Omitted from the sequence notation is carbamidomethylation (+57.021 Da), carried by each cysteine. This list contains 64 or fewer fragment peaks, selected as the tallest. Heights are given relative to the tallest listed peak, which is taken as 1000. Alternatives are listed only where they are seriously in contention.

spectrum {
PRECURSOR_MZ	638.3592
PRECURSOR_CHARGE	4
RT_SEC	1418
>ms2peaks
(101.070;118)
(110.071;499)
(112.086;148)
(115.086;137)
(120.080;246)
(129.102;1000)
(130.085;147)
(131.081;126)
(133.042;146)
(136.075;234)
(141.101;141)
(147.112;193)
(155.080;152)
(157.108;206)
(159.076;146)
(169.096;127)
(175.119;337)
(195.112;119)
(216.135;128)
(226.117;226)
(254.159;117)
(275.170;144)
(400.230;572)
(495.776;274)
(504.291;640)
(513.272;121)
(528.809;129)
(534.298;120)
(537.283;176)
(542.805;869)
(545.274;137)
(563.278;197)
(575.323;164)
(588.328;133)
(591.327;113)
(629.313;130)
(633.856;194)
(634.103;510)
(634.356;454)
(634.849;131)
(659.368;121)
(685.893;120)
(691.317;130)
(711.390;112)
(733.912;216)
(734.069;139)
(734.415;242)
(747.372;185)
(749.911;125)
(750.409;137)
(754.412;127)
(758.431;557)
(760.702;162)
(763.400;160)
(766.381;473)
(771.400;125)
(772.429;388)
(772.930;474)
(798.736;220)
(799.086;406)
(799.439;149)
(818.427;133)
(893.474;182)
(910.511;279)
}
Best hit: RPPPQPSRPAPPPPAPPSALPRGGR
ID confidence: high
Modified residues: none | Elemental formula: C114H184N38O29 | Monoisotopic mass: 2549.4091 Da | Bond coverage: 8 of 24 | Observed mass: 2549.408 Da
Ions assigned: 175.119 y1 +R; 910.511 y9; 504.291 y10²⁺ +P; 588.328 y12²⁺ +PA; 733.912 y15²⁺ +PPP; 734.069 y22³⁺; 254.159 b2 +RP; 542.805 b10²⁺; 591.327 b11²⁺ +P; 772.429 b15²⁺; 157.108 y1-H2O; 495.776 y10-NH3²⁺; 534.298 b10-NH3²⁺; 633.856 precursor-H2O⁴⁺; 634.103 precursor-NH3⁴⁺; 101.070 Imm-Q; 112.086 Imm-R-NH3; 634.356 precursor-NH3⁴⁺ M+1; 734.415 y15²⁺ M+1; 772.930 b15²⁺ M+1

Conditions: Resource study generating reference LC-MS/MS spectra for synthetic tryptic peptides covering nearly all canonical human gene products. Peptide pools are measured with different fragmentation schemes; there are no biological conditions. Sample conditions: run type: standard. The data were collected using HCD fragmentation. Origin: chemical peptide synthesis.